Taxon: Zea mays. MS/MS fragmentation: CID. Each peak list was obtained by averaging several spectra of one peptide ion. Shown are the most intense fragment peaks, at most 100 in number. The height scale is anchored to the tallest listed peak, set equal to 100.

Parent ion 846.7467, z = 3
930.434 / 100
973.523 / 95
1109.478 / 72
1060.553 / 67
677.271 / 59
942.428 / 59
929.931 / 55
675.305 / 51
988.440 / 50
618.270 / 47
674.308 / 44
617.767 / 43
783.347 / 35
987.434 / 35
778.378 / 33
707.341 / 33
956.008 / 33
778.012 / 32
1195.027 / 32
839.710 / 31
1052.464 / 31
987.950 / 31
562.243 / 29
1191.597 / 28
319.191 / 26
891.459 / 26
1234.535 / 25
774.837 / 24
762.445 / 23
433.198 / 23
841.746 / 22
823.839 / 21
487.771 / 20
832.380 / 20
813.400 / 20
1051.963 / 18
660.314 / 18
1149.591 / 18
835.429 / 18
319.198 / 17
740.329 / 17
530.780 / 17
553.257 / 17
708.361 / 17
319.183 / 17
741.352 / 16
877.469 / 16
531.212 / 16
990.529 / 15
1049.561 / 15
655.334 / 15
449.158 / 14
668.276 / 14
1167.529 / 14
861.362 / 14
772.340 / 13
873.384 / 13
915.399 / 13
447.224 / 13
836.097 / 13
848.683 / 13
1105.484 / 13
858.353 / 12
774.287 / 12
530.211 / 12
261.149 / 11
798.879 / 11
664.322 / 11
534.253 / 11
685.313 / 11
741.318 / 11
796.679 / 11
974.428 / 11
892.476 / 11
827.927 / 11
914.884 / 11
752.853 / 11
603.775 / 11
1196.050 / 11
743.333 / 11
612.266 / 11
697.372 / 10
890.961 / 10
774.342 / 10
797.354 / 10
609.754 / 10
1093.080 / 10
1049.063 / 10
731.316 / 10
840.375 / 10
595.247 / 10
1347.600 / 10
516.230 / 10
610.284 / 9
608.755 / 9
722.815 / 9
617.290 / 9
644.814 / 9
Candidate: NMKPVDQEYELMSPDPFVVATK [90%]
PTMs: none
Matched intensity: 32%
Stretches of unproven order: N1-D6, P14-V19, A20-K22
Peak identities:
- 319.20: y3 +ATK
- 973.52: y9
- 1060.55: y10 +S
- 530.78: y10++
- 1191.60: y11 +M
- 798.88: y14++ +YEL
- 685.31: b6
- 813.40: b7 +Q
- 942.43: b8 +E
- 1105.48: b9 +Y
- 553.26: b9++
- 1234.54: b10 +E
- 617.77: b10++
- 1347.60: b11 +L
- 674.31: b11++
- 783.35: b13++ +MS
- 708.36: y13-H2O++
- 608.76: b10-H2O++
- 731.32: b12-NH3++
- 774.34: b13-H2O++
- 774.84: b13-NH3++
- 1051.96: b18-H2O++
- 1052.46: b18-NH3++
- 655.33: int(PDPFVV)
- 618.27: b10++ 13C